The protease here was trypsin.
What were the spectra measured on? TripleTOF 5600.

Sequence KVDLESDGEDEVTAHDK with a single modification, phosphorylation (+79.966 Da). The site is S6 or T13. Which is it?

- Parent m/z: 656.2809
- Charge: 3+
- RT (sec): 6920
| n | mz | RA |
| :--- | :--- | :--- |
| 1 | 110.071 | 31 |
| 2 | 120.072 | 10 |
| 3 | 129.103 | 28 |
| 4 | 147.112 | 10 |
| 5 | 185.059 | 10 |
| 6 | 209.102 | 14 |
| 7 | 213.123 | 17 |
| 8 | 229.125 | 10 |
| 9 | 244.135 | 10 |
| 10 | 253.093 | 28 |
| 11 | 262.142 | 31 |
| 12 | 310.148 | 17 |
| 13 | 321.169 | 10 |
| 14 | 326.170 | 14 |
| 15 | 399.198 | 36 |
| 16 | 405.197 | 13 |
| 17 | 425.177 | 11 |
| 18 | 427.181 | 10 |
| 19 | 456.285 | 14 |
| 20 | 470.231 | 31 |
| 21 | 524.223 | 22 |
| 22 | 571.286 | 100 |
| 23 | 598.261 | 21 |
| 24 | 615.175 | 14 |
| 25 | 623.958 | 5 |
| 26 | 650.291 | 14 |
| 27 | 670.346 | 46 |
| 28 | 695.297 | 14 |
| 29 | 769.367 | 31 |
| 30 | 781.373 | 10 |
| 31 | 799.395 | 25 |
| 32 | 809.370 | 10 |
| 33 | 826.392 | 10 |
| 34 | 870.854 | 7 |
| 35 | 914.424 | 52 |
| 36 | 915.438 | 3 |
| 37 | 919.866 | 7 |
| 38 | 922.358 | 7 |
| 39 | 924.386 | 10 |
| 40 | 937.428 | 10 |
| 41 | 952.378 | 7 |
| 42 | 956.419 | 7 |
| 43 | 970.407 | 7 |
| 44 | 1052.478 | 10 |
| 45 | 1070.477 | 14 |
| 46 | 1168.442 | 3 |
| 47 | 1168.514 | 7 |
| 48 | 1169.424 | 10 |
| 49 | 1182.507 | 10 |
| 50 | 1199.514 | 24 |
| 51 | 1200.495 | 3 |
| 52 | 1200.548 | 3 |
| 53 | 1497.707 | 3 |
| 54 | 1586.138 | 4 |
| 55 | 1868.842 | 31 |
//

Modification at S6 explains y5 at 571.286, y6 at 670.346 and y8 at 914.424; modification at T13 does not. The site is S6, and the peptide is written KVDLES(+79.97)DGEDEVTAHDK.

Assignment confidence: almost certain
Assigned peaks: {"571.286": "y5", "914.424": "y8", "670.346": "y6", "399.198": "y3", "110.071": "imm. H", "262.142": "y2", "470.231": "y4", "769.367": "b7-H3PO4", "129.103": "y1-H2O", "253.093": "internal HD", "799.395": "y7", "1199.514": "b11-H3PO4", "209.102": "internal AH", "326.170": "b3-NH3", "456.285": "b4", "1070.477": "b10-H3PO4", "425.177": "b7-H2O^2", "147.112": "y1", "781.373": "y7-H2O", "826.392": "b8-H3PO4", "924.386": "b8", "919.866": "y16^2", "1168.442": "b10"}